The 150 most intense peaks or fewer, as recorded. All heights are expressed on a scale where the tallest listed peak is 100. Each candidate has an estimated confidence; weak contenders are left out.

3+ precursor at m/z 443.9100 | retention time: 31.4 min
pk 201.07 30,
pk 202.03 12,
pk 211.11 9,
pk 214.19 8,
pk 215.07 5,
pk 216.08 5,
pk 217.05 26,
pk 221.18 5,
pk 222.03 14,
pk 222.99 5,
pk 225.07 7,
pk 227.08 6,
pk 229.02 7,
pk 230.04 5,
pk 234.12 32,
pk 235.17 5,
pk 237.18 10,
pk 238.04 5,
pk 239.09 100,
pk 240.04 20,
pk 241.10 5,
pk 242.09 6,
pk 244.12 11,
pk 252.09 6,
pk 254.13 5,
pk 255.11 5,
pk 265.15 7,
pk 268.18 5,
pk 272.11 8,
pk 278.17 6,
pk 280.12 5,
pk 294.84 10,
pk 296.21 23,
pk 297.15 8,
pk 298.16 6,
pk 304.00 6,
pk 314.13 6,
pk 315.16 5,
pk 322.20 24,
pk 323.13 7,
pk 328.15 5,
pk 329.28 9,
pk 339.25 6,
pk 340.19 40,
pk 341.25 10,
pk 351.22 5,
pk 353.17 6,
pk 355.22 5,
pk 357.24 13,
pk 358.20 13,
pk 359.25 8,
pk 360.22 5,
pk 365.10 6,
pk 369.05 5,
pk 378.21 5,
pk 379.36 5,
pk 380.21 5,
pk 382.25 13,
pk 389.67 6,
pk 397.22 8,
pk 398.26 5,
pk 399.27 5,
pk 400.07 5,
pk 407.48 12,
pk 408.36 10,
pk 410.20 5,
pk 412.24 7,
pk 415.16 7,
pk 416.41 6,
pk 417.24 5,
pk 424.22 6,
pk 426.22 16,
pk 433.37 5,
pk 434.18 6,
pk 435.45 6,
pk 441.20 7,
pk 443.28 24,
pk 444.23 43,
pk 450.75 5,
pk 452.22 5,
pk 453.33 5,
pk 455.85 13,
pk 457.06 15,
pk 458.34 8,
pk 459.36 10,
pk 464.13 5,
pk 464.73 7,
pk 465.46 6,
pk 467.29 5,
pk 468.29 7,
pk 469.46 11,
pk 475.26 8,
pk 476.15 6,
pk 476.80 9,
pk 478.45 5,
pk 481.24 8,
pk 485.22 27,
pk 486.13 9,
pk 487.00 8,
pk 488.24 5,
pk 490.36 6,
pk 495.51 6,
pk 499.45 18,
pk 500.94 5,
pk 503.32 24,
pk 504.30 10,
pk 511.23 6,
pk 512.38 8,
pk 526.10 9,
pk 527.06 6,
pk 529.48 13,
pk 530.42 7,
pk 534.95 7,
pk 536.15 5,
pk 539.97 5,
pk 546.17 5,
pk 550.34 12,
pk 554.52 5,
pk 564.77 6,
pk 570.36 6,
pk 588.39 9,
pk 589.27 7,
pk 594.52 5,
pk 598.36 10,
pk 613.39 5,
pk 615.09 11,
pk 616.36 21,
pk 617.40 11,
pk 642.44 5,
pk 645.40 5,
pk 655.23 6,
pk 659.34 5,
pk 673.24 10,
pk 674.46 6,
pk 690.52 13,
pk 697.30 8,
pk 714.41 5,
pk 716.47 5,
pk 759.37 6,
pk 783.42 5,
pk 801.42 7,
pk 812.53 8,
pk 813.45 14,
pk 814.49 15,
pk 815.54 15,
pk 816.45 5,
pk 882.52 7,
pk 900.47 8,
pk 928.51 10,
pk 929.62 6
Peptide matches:
1) THTYIGKPVVTN - 0.99
Modified residues: none; Chemical formula: C60H96N16O18; Precursor error: -0.5 ppm; Bonds covered: 9 of 11; Precursor neutral mass: 1328.708 Da
Fragment matches: 211.11 (a2) | 234.12 (y2) | 239.09 (b2) | 322.20 (b3-H2O) | 329.28 (y6^2+) | 340.19 (b3) | 358.20 (y7^2+) | 485.22 (b4-H2O) | 486.13 (b4-H2O 13C) | 499.45 (b9^2+) | 503.32 (b4) | 504.30 (b4 13C) | 598.36 (b5-H2O) | 615.09 (y11^2+) | 616.36 (b5) | 617.40 (b5 13C) | 714.41 (y7) | 801.42 (b7)

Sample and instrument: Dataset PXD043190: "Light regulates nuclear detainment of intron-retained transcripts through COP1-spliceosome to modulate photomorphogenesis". The sample was prepared from Arabidopsis thaliana. Proteins were subjected to digestion with trypsin. Note that the data were acquired on Orbitrap Fusion with HCD fragmentation. Low-resolution MS/MS; allow 0.5 m/z on fragment masses.